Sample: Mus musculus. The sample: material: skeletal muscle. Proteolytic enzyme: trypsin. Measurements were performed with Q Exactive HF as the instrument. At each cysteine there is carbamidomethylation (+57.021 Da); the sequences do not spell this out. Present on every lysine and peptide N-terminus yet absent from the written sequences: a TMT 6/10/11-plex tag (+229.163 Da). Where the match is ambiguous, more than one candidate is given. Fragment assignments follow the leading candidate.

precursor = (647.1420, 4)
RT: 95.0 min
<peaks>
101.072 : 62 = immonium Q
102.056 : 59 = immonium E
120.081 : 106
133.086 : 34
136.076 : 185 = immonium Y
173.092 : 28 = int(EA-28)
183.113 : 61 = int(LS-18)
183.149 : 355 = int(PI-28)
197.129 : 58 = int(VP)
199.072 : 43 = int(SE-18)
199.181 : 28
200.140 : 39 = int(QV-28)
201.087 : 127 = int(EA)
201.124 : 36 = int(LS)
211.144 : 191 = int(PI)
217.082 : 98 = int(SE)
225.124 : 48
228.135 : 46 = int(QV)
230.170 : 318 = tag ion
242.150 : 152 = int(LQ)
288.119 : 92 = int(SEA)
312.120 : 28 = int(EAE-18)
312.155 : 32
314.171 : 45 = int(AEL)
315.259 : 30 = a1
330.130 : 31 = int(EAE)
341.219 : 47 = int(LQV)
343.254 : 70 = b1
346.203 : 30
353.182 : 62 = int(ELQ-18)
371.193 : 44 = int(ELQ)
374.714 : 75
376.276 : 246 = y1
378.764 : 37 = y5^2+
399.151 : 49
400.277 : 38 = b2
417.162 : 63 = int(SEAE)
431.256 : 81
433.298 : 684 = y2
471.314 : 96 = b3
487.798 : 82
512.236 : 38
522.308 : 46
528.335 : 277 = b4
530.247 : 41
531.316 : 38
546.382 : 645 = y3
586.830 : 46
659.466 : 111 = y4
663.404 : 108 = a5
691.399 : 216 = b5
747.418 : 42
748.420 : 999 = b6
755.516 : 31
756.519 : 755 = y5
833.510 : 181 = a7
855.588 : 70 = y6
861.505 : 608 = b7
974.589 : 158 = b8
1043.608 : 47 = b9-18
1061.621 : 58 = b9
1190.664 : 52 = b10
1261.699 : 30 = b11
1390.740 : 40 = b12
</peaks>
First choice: LGAGYGLLSEAELQVVPIIGK, 0.99
Elemental formula: C114[13C]8H203N25[15N]2O33 | Monoisotopic mass: 2584.5246 Da | Precursor mass error: +5.5 ppm | Matched intensity: 90% | Bonds covered: 18 of 20 | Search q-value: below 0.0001 | Order not fixed by the main ion series: L13-V15